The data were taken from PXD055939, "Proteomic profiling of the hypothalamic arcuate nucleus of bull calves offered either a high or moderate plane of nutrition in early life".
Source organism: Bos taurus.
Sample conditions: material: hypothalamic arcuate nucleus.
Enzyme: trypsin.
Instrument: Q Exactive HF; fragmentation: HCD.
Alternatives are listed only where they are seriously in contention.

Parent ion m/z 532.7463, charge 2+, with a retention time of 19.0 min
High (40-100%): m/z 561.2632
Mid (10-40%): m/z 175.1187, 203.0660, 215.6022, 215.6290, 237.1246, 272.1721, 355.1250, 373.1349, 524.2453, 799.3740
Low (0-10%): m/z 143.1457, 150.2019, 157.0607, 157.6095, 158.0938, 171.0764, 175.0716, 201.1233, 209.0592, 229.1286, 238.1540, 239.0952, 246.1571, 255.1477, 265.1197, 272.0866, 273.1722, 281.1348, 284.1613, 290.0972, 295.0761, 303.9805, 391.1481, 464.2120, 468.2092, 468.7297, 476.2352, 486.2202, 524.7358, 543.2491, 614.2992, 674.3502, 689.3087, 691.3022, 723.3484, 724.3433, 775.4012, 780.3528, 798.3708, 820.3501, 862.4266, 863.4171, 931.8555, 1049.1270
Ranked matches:
- SDSDSSTLPR, highly likely
PTMs: none
Precursor mass error: -0.1 ppm
Matched intensity: 17%
Bond coverage: 4 of 9
From protein: WWC family member 3 (WWC3, A0AAA9THC7)
Position in protein: 1082-1091
Protein's organism: Bos taurus
Matched peaks: 272.1721 -> y(2); 175.1187 -> y(1); 203.0660 -> b(2); 862.4266 -> y(8); 775.4012 -> y(7); 272.0866 -> b(3)-H2O; 290.0972 -> b(3); 175.0716 -> a(2); 158.0938 -> y(1)-NH3; 255.1477 -> y(2)-NH3